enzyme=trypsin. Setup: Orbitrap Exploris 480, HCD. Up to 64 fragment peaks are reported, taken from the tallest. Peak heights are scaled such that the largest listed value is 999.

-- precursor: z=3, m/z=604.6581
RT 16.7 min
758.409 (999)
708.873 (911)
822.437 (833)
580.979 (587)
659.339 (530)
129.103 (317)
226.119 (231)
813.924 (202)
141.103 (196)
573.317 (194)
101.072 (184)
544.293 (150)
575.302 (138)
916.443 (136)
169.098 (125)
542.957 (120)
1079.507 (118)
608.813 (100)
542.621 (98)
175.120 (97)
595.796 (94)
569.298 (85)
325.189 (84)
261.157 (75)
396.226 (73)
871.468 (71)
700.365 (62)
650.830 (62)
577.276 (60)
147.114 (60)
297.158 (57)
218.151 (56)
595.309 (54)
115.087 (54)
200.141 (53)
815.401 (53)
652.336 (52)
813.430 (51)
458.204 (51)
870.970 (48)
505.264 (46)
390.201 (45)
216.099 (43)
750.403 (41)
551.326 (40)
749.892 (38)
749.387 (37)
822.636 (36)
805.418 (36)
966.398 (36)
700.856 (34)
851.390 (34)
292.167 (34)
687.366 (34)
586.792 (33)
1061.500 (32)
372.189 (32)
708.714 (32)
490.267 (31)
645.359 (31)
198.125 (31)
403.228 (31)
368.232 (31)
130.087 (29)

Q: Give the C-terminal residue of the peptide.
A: Arginine, i.e. R.

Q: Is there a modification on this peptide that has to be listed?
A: None.

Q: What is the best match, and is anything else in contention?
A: APQVVTEYHNRLTQR
Assignment confidence: 99%
Competing matches: none found

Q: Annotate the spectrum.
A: 101.072 -> imm Q, 141.103 -> a2, 169.098 -> b2, 175.120 -> y1, 198.125 -> int(PQ-CO), 226.119 -> int(PQ), 297.158 -> b3, 325.189 -> int(PQV), 368.232 -> a4, 396.226 -> b4, 544.293 -> y8++, 580.979 -> y14+++, 608.813 -> y9++, 650.830 -> y10-NH3++, 659.339 -> y10++, 700.365 -> y11-NH3++, 708.873 -> y11++, 749.892 -> y12-NH3++, 758.409 -> y12++, 813.430 -> y13-H2O++, 813.924 -> y13-NH3++, 822.437 -> y13++, 870.970 -> y14++, 871.468 -> y14++ M+1